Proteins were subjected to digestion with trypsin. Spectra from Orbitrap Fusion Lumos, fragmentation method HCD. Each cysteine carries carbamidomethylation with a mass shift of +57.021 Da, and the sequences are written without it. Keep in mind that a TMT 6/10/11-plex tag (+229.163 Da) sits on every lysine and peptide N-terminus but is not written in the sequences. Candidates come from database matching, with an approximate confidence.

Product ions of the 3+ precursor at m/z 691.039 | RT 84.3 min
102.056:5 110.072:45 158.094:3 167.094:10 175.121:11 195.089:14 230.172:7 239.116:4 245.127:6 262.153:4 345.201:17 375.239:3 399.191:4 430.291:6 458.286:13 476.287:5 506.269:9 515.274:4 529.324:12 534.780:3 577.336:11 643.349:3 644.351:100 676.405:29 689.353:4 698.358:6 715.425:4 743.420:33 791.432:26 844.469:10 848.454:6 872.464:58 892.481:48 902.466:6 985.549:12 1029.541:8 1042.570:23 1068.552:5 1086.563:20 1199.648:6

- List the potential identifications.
  DIADVELGHTDVTTISR (0.99)

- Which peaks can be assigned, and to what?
  y1 = 175.12 | y2 = 262.15 | y3 = 375.24 | y4 = 476.29 | y5 = 577.34 | y6 = 676.41 | y7 = 791.43 | y8 = 892.48 | y9 = 1029.54 | y9^2+ = 515.27 | y10 = 1086.56 | y11 = 1199.65 | b1 = 345.20 | b2 = 458.29 | b3 = 529.32 | b4 = 644.35 | b5 = 743.42 | b6 = 872.46 | b7 = 985.55 | b8 = 1042.57 | b11^2+ = 698.36 | y1-17 = 158.09 | y2-17 = 245.13 | y9-18^2+ = 506.27 | y10-18 = 1068.55 | y10-18^2+ = 534.78 | b11-18^2+ = 689.35 | a2 = 430.29 | a5 = 715.43 | a6 = 844.47 | internal GH-28 = 167.09 | internal GH = 195.09 | internal HT = 239.12 | immonium E = 102.06 | immonium H = 110.07 | whole tag = 230.17

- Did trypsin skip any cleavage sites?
  It has none.

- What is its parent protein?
  Acriflavin resistance protein (Dhaf_4520, B8FWM3), residues 257 to 273.

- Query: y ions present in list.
  y1, y2, y3, y4, y5, y6, y7, y8, y9, y10 and y11.